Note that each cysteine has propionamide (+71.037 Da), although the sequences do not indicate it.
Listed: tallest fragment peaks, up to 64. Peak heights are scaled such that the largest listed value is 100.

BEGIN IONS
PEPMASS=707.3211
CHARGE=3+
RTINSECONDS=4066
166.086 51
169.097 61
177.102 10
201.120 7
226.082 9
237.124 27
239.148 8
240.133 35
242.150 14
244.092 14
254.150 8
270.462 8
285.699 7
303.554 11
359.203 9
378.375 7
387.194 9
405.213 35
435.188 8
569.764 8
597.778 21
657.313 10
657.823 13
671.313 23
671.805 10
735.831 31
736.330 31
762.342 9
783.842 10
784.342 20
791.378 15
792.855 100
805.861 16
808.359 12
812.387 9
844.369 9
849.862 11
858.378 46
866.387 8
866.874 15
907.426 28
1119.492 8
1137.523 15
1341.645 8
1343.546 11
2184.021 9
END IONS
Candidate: IQYHEHVTEGFENMPAAF (0.99)
Formula: C96H134N24O29S | Theoretical neutral mass: 2118.9469 Da | Precursor mass error: -2.6 ppm | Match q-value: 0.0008 | Source protein: Prostaglandin reductase 1 (PTGR1, Q3SZJ4) | Protein's organism: Bos taurus | Precursor neutral mass: 2118.941 Da | Specificity: one end was not made by the enzyme | Residues the ladder does not order: I1-Q2, H4-E5, T8-E9, F11-E12, P15-A16
Matched peaks:
166.086 y1
169.097 internal-PA
226.082 internal-EN-H2O
237.124 y2
240.133 internal-PAA
242.150 b2
244.092 internal-EN
405.213 b3
435.188 internal-TEGF
597.778 b10^2
671.313 b5
735.831 b12^2
736.330 b12^2 M+1
783.842 b13-H2O^2
784.342 b13-NH3^2
792.855 b13^2
808.359 b6
849.862 b14-NH3^2
858.378 b14^2
907.426 b7
1137.523 b9

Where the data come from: In terms of species, the sample is from Bos taurus. Conditions of this sample: strain: German Holstein; material: kidney cortex and medulla; medium: total mixed ration, 15% crude protein. Proteolysis was carried out with trypsin. The spectra were recorded on Q Exactive HF.